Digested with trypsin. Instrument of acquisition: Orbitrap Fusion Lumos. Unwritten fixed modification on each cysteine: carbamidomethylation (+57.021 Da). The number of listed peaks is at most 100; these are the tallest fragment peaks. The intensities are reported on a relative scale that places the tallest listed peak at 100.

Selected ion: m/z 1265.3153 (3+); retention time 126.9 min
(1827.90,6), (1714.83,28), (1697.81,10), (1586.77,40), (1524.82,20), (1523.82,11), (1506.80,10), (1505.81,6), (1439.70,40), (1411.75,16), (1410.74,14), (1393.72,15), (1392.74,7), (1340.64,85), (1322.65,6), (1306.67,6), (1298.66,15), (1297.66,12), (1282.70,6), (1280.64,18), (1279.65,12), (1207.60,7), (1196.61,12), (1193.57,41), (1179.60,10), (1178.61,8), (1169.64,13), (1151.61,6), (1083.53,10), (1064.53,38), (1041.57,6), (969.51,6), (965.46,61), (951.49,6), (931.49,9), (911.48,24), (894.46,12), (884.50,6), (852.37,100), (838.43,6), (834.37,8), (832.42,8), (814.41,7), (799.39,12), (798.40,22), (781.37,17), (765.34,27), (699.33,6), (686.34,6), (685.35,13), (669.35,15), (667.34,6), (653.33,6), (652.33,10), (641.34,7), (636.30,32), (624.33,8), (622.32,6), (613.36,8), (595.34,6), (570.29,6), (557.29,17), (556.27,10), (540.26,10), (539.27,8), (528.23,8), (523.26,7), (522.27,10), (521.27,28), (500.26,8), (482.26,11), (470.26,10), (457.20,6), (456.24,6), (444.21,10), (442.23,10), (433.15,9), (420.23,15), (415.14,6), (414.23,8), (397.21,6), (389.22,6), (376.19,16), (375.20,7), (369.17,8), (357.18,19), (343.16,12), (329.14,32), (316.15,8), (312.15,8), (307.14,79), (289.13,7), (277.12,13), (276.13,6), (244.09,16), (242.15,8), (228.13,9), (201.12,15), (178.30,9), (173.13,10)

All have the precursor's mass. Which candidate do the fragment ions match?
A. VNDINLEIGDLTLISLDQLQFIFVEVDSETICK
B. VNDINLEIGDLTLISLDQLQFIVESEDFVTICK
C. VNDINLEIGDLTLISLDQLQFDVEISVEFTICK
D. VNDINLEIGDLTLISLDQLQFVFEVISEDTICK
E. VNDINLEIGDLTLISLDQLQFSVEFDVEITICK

The answer is D.

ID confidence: 99%
Peaks accounted for:
ion	m/z
y2	307.14
y3	420.23
y4	521.27
y5	636.30
y6	765.34
y7	852.37
y8	965.46
y9	1064.53
y10	1193.57
y11	1340.64
y12	1439.70
y13	1586.77
y14	1714.83
y15	1827.90
b3	329.14
b4	442.23
b5	556.27
b6	669.35
b7	798.40
b8	911.48
b10	1083.53
b11	1196.61
b12	1297.66
b13	1410.74
b14	1523.82
y2-H2O	289.13
y7-H2O	834.37
y14-NH3	1697.81
b6-NH3	652.33
b7-NH3	781.37
b8-NH3	894.46
b11-H2O	1178.61
b12-H2O	1279.65
b12-NH3	1280.64
b13-H2O	1392.74
b13-NH3	1393.72
b14-H2O	1505.81
b14-NH3	1506.80
a4	414.23
internal IS-CO	173.13
internal IS	201.12
internal IN	228.13
internal QL	242.15
internal DQ	244.09
internal QF	276.13
internal FE	277.12
internal SLD	316.15
internal NDI	343.16
internal NLE	357.18
internal QFV	375.20
internal VFE	376.19
internal LQF	389.22
internal SEDT	433.15
internal SLDQ	444.21
internal DINL	456.24
internal NDIN	457.20
internal INLE	470.26
internal QFVF	522.27
internal FVFE	523.26
b12+i	1298.66
b13+i	1411.75